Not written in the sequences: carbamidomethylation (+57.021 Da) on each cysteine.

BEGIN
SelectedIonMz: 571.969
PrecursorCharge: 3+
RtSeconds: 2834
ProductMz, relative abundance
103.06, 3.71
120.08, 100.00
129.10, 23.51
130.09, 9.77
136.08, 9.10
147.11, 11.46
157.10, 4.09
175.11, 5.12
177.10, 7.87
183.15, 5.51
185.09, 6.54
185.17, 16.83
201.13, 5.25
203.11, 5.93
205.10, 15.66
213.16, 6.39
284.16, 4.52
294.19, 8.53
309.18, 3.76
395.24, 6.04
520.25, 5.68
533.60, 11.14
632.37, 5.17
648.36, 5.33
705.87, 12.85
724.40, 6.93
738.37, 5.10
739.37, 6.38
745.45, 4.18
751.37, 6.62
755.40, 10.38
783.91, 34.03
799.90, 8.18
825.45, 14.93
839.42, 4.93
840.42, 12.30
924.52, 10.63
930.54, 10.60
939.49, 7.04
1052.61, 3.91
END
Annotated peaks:
147.11: y1
294.19: y2
395.24: y3
724.40: y6
825.45: y7
924.52: y8
1052.61: y9
648.36: y11++
705.87: y12++
755.40: y13++
783.91: y14++
205.10: b2
129.10: y1-H2O
130.09: y1-NH3
177.10: a2
157.10: internal-GV
201.13: internal-VT
120.08: F immonium
Likeliest peptide: FGVDNEKVTSELTFK
P(correct): 0.99
Not ruled out: none in contention
Elemental formula: C77H120N18O26
Monoisotopic mass: 1712.8621 Da
Precursor neutral mass: 1712.885 Da
Residues whose order the peaks leave open: N5-E6, S10-L12

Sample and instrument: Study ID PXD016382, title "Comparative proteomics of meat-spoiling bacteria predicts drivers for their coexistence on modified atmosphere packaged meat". Five meat-spoiling bacteria (Brochothrix thermosphacta and four lactic acid bacteria of the genera Carnobacterium and Leuconostoc) were grown in a meat simulation medium under constant aeration with air, 100% N2, 30% CO2/70% O2 or 30% CO2/70% N2. The study asks how oxygen and carbon dioxide reshape each species' proteome, using label-free quantitative proteomics of exponential-phase cells from triplicate cultures. Digestion: trypsin. Which instrument and fragmentation? Q Exactive HF-X and HCD.